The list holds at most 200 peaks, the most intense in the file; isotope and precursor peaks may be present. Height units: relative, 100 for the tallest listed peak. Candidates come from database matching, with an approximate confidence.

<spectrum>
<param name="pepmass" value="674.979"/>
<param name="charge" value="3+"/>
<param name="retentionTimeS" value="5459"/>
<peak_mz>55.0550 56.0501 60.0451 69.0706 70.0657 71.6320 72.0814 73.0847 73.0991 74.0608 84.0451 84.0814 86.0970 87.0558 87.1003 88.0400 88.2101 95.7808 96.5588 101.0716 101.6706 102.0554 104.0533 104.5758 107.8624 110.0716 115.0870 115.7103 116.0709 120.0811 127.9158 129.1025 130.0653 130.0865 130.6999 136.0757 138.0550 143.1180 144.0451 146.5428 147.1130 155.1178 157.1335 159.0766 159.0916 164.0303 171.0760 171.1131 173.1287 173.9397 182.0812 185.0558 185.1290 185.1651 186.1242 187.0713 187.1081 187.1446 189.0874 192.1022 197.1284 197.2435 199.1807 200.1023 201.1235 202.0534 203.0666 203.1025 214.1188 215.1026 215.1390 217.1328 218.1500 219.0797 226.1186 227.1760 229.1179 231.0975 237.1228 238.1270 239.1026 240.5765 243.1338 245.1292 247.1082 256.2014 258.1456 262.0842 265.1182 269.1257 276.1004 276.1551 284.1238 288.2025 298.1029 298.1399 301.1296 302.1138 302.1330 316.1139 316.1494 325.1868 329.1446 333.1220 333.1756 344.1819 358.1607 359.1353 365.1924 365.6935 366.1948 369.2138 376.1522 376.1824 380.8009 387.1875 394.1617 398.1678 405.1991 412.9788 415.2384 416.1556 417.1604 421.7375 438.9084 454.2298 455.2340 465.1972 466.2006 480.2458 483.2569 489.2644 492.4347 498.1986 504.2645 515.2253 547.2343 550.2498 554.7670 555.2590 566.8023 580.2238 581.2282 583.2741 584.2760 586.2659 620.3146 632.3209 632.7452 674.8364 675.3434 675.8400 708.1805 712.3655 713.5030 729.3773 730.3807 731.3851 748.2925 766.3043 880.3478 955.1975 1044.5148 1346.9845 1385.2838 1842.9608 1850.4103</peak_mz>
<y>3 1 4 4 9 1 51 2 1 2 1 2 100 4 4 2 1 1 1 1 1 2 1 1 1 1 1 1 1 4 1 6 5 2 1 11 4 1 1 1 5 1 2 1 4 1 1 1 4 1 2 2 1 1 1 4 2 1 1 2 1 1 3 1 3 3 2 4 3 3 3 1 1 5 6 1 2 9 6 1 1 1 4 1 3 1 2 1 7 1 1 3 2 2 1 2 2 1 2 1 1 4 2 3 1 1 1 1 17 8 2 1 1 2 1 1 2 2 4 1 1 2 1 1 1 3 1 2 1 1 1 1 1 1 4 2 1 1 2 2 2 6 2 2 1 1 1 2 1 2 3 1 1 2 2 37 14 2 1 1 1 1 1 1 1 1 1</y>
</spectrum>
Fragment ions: S immonium at 60.0451, P immonium at 70.0657, V immonium at 72.0814, V immonium M+1 at 73.0847, y1(2+) at 74.0608, E-H2O immonium at 84.0451, K-NH3 immonium at 84.0814, L/I immonium at 86.0970, N immonium at 87.0558, L/I immonium M+1 at 87.1003, D immonium at 88.0400, Q immonium at 101.0716, E immonium at 102.0554, y1-H2O at 129.1025, y1-NH3 at 130.0865, Y immonium at 136.0757, y1 at 147.1130, internal-AD-CO at 159.0766, W immonium at 159.0916, internal-SI-CO at 173.1287, internal-DS-H2O at 185.0558, internal-NV-CO at 186.1242, internal-AD at 187.0713, internal-VD-CO at 187.1081, internal-SI at 201.1235, internal-DS at 203.0666, y3(2+) at 203.1025, internal-NV at 214.1188, internal-VD at 215.1026, internal-PQ at 226.1186, internal-VE at 229.1179, internal-TE at 231.0975, a2 at 237.1228, a2 M+1 at 238.1270, b2-H2O at 247.1082, y2-H2O at 258.1456, b2 at 265.1182, y2 at 276.1551, internal-TEA-H2O at 284.1238, internal-EAD-H2O at 298.1029, internal-DSI-H2O at 298.1399, internal-WN at 301.1296, internal-DW at 302.1138, internal-TEA at 302.1330, internal-EAD at 316.1139, internal-DSI at 316.1494, internal-PQV at 325.1868, internal-NVD at 329.1446, internal-VEE at 358.1607, y6(2+) at 365.1924, y6(2+) M+1 at 365.6935, y6(2+) M+2 at 366.1948, b3-H2O at 376.1522, y3-H2O at 387.1875, b3 at 394.1617, y3 at 405.1991, internal-DWN at 416.1556, internal-TEAD at 417.1604, y7(2+) at 421.7375, internal-PQVE at 454.2298, internal-PQVE M+1 at 455.2340, b4 at 465.1972, b4 M+1 at 466.2006, y4 at 504.2645, internal-DWNV at 515.2253, b5 at 580.2238, b5 M+1 at 581.2282, internal-PQVEE at 583.2741, internal-PQVEE M+1 at 584.2760, y11-H2O(2+) at 620.3146, y5 at 632.3209, y6 at 729.3773, y6 M+1 at 730.3807, y6 M+2 at 731.3851, b6-H2O at 748.2925, b6 at 766.3043, b7 at 880.3478, y9 at 1044.5148
Suggested sequence: YTEADWNVDSIPQVEEK (confidence 99%)
Modified residues: none
Elemental formula: C89H131N21O33
Matched intensity: 76%
Bond coverage: 14 of 16
Source protein: D-lactaldehyde dehydrogenase (CNAG_02182, J9VN11)
Position in protein: 145-161
Organism: Cryptococcus neoformans
Neutral mass: 2021.915 Da

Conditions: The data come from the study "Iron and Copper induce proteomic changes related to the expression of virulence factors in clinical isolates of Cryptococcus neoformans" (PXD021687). The sample material stems from Cryptococcus neoformans VNI. Sample details: strain: clinical isolate 2807 (VNI); material: cytoplasmic protein extract of yeast cells; medium: minimal medium. The proteins were cleaved with trypsin. Mass spectrometer: Q Exactive HF.